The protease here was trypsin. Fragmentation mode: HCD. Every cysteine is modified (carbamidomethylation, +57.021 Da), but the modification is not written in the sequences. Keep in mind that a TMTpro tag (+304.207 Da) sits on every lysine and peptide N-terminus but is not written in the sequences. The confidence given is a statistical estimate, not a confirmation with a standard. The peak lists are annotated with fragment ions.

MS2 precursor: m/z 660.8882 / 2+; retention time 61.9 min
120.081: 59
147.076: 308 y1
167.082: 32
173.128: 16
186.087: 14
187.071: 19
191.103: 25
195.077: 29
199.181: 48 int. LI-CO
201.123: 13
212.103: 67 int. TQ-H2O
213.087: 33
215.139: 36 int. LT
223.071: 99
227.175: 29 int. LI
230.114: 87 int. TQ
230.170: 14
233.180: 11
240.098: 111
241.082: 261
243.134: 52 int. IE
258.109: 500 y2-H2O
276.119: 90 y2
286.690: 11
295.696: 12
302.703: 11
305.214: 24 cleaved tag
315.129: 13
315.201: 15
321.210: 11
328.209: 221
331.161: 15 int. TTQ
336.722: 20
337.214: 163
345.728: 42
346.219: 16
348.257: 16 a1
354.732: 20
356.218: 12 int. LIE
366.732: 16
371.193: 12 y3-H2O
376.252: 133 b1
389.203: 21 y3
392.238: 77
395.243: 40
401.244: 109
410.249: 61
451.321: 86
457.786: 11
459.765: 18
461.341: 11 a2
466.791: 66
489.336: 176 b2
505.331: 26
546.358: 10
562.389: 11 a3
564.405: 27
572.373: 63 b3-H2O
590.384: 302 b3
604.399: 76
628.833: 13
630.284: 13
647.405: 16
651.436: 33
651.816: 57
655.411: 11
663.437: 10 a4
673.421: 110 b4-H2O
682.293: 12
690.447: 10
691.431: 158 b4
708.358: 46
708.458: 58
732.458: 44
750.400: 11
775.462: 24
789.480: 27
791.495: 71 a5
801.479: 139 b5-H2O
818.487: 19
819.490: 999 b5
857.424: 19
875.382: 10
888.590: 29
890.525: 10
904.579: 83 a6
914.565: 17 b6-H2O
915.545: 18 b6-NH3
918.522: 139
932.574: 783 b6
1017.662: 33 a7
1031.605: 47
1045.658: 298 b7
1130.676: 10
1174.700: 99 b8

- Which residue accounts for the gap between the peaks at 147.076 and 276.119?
  The residue matching the gap of 129.043 is glutamate (E), residue mass 129.043.

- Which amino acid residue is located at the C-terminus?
  Glutamine (Q).

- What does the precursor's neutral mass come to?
  Applying (m/z − 1.00728) × 2 yields 1319.762 Da.

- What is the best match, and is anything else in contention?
  ALTTQLIEQ [confident, 99%]

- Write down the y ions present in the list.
  y1, y2 and y3.

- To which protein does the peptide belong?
  Thimet oligopeptidase (Thop1, Q8C1A5), residues 35 to 43.